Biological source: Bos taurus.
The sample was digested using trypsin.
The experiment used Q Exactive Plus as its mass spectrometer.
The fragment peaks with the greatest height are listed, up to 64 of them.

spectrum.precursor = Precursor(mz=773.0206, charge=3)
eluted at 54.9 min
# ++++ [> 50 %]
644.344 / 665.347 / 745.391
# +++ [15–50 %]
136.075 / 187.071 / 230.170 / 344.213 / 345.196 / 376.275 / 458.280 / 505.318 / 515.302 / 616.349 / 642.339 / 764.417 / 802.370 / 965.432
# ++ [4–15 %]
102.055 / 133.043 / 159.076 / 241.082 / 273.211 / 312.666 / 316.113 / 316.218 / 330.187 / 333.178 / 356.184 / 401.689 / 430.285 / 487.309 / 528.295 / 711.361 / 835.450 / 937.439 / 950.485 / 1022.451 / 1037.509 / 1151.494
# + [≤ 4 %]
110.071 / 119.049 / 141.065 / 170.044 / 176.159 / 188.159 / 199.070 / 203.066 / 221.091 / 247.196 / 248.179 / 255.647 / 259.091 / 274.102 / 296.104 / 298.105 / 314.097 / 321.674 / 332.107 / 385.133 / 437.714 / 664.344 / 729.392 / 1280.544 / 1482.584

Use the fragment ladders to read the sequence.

Neutral precursor mass: 2316.040 Da, from m/z 773.0206 at charge 3+.

For the y series, read from the C-terminus and start from water plus a proton (19.018):
y1 376.275: +357.257 = K(+229.16)
y2 505.318: +129.043 = E
y3 665.347: +160.029 = C(+57.02)
y4 764.417: +99.070 = V
y5 835.450: +71.033 = A
y6 950.485: +115.035 = possibly D
y7 1037.509: +87.024 = S
What is left from the last y ion to MH+: 1279.54 = residues left unassigned

Starting from a proton (1.007), the b series reads from the N-terminus:
b1 344.213: +343.206 = N with the terminal +229.16
b3 528.295: +184.082 = a gap that may be P + S (this step gives no order)
b4 642.339: +114.044 = N
b5 802.370: +160.031 = C(+57.02)
b6 965.432: +163.062 = Y
b7 1022.451: +57.019 = G
b8 1151.494: +129.043 = E
b9 1280.544: +129.050 = E
b11 1482.584: +202.040 = a gap that may be D + S (this step gives no order)

Partial sequence: [TMT6plex]-N[184.082 Da]NC[Carbamidomethyl]YGEES[115.035 Da]AVC[Carbamidomethyl]EK[TMT6plex].

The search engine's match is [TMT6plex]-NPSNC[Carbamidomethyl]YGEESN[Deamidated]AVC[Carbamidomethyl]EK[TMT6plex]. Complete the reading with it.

Gap 184.082 -> PS (184.085)
Gap 115.035 -> N[Deamidated] (115.027)
Whole peptide: calculated 2316.040 Da, measured 2316.040.

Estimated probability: 99%
Ions assigned: 102.06 -> Imm-E; 133.04 -> Imm-C(cam); 136.08 -> Imm-Y; 230.17 -> cleaved tag; 274.10 -> internal SN[Deamidated]A; 298.11 -> internal GEE-H2O; 314.10 -> internal ESN[Deamidated]-H2O; 316.11 -> internal GEE; 316.22 -> a1; 332.11 -> internal ESN[Deamidated]; 333.18 -> y3++; 344.21 -> b1; 376.28 -> y1; 487.31 -> y2-H2O; 505.32 -> y2; 528.30 -> b3; 642.34 -> b4; 665.35 -> y3; 764.42 -> y4; 802.37 -> b5; 835.45 -> y5; 937.44 -> a6; 950.49 -> y6; 965.43 -> b6; 1022.45 -> b7; 1037.51 -> y7; 1151.49 -> b8; 1280.54 -> b9; 1482.58 -> b11